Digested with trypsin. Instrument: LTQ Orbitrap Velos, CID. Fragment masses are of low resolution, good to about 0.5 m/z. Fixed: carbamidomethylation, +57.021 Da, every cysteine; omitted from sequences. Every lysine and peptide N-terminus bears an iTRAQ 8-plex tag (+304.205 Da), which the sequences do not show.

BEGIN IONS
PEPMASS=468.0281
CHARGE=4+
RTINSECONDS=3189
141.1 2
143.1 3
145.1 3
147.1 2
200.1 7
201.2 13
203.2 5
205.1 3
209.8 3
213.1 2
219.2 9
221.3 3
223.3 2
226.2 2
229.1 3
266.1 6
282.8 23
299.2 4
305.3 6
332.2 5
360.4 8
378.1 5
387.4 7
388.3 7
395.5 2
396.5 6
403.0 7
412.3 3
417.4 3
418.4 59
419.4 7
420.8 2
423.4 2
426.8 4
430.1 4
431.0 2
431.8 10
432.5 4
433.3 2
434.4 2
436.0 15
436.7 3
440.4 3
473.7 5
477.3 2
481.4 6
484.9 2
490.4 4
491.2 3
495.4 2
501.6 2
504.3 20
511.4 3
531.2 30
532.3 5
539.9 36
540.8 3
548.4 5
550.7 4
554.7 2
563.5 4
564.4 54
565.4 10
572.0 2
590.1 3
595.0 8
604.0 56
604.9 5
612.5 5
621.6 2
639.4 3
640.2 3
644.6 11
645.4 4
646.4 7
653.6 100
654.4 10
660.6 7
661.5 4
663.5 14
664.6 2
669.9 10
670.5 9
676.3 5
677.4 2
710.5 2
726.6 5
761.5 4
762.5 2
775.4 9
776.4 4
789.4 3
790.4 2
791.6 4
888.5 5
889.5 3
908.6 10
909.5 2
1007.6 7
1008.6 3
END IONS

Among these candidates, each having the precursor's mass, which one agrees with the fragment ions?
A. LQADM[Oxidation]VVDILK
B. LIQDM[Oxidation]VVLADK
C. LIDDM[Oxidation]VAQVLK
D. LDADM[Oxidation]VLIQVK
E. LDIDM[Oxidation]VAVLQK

Answer: C
Counting the matched b and y ions gives 8 for A, 6 for B, 19 for C, 7 for D and 13 for E.

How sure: high
Interpreted peaks:
m/z 282.8: y2++
m/z 418.4: b1
m/z 419.4: b1 13C
m/z 431.8: y5++
m/z 504.3: b6++
m/z 531.2: b7-H2O++ or b2
m/z 539.9: b7++
m/z 564.4: y2
m/z 565.4: y2 13C
m/z 595.0: b8-H2O++
m/z 604.0: b8++
m/z 644.6: b9-H2O++
m/z 653.6: b9++
m/z 663.5: y3
m/z 664.6: y3 13C
m/z 669.9: y9++
m/z 761.5: b4
m/z 762.5: b4 13C
m/z 791.6: y4
m/z 908.6: b5
m/z 909.5: b5 13C
m/z 1007.6: b6
m/z 1008.6: b6 13C